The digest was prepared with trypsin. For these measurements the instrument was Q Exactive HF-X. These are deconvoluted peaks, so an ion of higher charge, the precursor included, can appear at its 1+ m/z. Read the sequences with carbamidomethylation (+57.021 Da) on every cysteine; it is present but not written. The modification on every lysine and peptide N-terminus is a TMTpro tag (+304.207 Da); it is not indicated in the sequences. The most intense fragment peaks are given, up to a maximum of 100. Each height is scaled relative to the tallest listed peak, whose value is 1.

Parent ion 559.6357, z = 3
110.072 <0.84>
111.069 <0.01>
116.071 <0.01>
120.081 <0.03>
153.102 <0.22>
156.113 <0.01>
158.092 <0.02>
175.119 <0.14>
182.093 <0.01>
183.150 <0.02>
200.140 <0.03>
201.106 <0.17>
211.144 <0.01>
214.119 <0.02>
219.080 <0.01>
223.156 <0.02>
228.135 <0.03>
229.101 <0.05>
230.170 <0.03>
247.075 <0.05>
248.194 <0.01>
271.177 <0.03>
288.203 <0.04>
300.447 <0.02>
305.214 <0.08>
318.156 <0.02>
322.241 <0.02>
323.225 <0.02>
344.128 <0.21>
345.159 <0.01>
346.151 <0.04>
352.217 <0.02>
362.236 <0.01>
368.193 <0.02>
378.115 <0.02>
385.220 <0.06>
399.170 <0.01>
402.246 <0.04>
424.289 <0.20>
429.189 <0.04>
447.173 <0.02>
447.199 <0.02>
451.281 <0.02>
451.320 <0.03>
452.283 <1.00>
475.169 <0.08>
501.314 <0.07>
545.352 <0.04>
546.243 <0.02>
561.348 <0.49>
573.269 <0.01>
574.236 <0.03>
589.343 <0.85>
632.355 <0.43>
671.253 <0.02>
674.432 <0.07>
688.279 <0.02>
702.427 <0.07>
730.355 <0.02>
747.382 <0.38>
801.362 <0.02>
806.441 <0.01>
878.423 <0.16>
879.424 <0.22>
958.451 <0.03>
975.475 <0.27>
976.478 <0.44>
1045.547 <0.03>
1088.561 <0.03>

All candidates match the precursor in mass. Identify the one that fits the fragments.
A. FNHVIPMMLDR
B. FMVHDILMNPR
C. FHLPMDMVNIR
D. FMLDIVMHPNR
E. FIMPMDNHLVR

Answer: C

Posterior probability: 0.99
Fragment ions:
b1	452.28
b2	589.34
imm. H	110.07
a2	561.35
y5	632.36
y6	747.38
y8	975.48
int(PMD)	344.13
a1	424.29
int(PM-CO)	201.11
y7	878.42
y1	175.12
intact tag	305.21
int(PMDM)	475.17
a3	674.43
b3	702.43
y4	501.31
y3-NH3	385.22
int(PM)	229.10
int(MD)	247.08
y3	402.25
y2	288.20
y8-NH3	958.45
b6	1045.55
y2-NH3	271.18
imm. F	120.08
int(NI-CO)	200.14
y9	1088.56
int(PMDMV)	574.24
int(NI)	228.14
y1-NH3	158.09
int(MDM)	378.12
int(VN)	214.12
y6-NH3	730.36
int(PMDMVN)	688.28
int(LP-CO)	183.15
int(MVN)	345.16
int(MD-CO)	219.08
int(LP)	211.14